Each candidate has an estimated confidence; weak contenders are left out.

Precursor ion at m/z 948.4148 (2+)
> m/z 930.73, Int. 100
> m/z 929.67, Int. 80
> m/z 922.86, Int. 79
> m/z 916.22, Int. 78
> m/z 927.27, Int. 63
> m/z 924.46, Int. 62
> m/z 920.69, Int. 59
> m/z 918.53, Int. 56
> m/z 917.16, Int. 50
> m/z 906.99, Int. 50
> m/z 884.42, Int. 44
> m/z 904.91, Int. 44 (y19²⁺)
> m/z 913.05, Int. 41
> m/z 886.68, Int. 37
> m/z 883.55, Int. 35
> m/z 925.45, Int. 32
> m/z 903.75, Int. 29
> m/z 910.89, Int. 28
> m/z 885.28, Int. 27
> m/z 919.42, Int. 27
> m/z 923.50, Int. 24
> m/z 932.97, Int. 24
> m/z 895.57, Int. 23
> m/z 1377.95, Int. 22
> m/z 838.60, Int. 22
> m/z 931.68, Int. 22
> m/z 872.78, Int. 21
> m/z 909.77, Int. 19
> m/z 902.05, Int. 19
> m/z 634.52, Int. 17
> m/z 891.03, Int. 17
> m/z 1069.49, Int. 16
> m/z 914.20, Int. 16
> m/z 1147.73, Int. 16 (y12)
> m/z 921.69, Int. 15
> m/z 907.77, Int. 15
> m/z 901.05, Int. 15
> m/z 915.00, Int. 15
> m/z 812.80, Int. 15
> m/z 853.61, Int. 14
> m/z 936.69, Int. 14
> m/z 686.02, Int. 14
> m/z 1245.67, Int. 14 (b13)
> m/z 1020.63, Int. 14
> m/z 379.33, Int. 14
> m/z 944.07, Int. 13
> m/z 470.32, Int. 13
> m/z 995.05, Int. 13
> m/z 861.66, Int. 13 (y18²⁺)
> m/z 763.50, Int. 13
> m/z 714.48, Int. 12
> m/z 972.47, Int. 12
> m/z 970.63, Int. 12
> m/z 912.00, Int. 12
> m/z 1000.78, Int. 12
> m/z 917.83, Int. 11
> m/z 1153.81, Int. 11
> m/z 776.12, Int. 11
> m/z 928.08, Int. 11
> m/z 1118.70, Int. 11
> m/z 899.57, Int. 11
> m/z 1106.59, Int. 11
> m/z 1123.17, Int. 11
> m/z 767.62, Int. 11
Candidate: SSSAVSDDPVANDSGASSSR
Confidence in the match: 90%
Other possibilities: -
Modifications: none
Calculated mass: 1894.8141 Da
Precursor mass error: +0.5 ppm
Intensity explained: 5%
From protein: DDRGK domain-containing protein 1 (SELMODRAFT_442759, D8RVV1)
Protein positions: 32-51
Taxon: Selaginella moellendorffii

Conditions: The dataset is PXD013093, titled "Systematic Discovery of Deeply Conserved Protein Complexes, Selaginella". Derived from Selaginella moellendorffii. The sample: run type: fraction series; material: green tissue; extract: native protein extract, size exclusion chromatography; fraction: SEC fraction 12. For digestion, trypsin was used. Tandem mass spectra were obtained on Orbitrap Fusion Lumos. Expect fragment mass errors of up to 0.5 m/z.